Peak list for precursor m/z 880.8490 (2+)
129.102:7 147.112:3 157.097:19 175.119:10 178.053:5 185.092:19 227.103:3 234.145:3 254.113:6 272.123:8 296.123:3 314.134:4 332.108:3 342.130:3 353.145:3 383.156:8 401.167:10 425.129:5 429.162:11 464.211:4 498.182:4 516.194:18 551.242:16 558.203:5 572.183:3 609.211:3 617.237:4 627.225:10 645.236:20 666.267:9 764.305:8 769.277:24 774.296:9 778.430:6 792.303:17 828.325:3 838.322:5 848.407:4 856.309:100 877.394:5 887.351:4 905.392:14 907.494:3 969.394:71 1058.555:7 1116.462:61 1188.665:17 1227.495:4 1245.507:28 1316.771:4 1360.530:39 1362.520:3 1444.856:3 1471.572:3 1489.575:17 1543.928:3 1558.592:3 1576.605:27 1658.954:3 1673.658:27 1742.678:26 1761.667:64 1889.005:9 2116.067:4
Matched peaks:
* 175.119 = y1
* 464.211 = y4
* 551.242 = y5
* 666.267 = y6
* 769.277 = y7
* 856.309 = y8
* 969.394 = y9
* 1116.462 = y10
* 1245.507 = y11
* 1360.530 = y12
* 1489.575 = y13
* 1576.605 = y14
* 1673.658 = y15
* 185.092 = b2
* 272.123 = b3
* 401.167 = b4
* 516.194 = b5
* 645.236 = b6
* 792.303 = b7
* 905.392 = b8
* 1227.495 = y11-H2O
* 1558.592 = y14-H2O
* 828.325 = y15-H2O++
* 254.113 = b3-H2O
* 383.156 = b4-H2O
* 498.182 = b5-H2O
* 627.225 = b6-H2O
* 774.296 = b7-H2O
* 157.097 = a2
* 617.237 = a6
* 764.305 = a7
* 877.394 = a8
* 296.123 = int PSE-H2O
* 314.134 = int PSE
* 332.108 = int SED
* 429.162 = int PSED
* 558.203 = int PSEDE
Candidates, best first: {"SPSEDEFLSCDSSSDR": "99%"}
Modifications: none | Mass error: -0.5 ppm | Explained intensity: 76% | Bond coverage: 13 of 15 | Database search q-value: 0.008 | Protein: Ubiquitin carboxyl-terminal hydrolase 20 (USP20, Q9Y2K6) | Order not shown by the fragments: S13-D15

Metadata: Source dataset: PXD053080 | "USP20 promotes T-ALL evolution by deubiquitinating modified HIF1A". Organism of origin: Homo sapiens. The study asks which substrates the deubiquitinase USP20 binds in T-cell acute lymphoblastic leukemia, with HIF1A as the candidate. The sample: material: cell lysate immunoprecipitate; genotype: USP20-Flag overexpression; treatment: anti-Flag (USP20-Flag) pull-down. The digesting enzyme was trypsin. The instrument in this experiment was Orbitrap Exploris 480. The peak lists were processed by MaxQuant, which moves fragments of known charge to their 1+ m/z.